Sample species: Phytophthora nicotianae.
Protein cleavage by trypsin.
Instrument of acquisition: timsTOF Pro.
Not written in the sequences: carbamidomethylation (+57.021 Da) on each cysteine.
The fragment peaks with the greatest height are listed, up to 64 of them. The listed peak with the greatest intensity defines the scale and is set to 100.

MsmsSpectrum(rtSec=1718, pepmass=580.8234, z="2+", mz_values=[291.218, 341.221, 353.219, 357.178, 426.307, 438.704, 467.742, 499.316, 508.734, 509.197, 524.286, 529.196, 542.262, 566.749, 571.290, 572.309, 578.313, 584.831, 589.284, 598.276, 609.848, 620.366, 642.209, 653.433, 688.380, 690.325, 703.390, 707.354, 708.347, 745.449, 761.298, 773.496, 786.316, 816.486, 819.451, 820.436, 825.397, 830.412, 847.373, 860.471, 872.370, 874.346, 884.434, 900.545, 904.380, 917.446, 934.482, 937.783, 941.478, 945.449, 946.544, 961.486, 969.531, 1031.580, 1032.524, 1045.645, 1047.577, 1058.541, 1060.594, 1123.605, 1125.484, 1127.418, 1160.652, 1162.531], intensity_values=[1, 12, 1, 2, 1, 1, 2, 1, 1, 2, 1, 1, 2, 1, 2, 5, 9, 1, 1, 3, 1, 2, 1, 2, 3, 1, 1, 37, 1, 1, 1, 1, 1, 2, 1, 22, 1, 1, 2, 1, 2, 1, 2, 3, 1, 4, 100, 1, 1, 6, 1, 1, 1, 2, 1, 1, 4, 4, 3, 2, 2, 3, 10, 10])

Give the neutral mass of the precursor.
The value is 1159.632 Da, the product of (m/z − 1.00728) and 2.

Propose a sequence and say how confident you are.
IINLENAAFR
Probability: 99%

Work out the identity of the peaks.
- 341.221: b3
- 357.178: int. NLE
- 467.742: y8^2+
- 524.286: y9^2+
- 572.309: precursor-17^2+
- 578.313: y5
- 690.325: y6-17
- 707.354: y6
- 820.436: y7
- 917.446: y8-17
- 934.482: y8
- 1047.577: y9
- 1160.652: precursor

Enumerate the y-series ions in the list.
y5, y6, y7, y8 and y9.

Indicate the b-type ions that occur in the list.
b3.

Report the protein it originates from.
Thioredoxin domain-containing protein (L914_09667, W2NC05), residues 463 to 472; number of other genes with the same peptide: 6.